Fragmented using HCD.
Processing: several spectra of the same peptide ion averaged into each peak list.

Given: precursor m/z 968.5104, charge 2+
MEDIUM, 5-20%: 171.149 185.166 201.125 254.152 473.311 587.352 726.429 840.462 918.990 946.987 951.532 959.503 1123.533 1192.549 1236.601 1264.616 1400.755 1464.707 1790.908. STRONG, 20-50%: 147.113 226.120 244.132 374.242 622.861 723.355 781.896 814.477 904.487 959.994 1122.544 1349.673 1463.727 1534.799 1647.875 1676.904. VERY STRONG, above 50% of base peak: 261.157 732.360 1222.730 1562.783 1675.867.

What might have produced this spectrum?
VTATYSLRDDGGLNVINK - confident, 99%

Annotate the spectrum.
{"147.11": "y1", "261.16": "y2", "374.24": "y3", "473.31": "y4", "587.35": "y5", "814.48": "y8", "1400.76": "y13", "918.99": "y17²⁺", "201.13": "b2", "1122.54": "b10", "1236.60": "b12", "1349.67": "b13", "1463.73": "b14", "732.36": "b14²⁺", "1562.78": "b15", "781.90": "b15²⁺", "1675.87": "b16", "244.13": "y2-NH3", "254.15": "b3-H2O", "723.36": "b14-H2O²⁺", "1534.80": "a15", "1647.88": "a16", "959.50": "prec-H2O²⁺", "959.99": "prec-NH3²⁺", "1123.53": "b10 13C", "1464.71": "b14 13C"}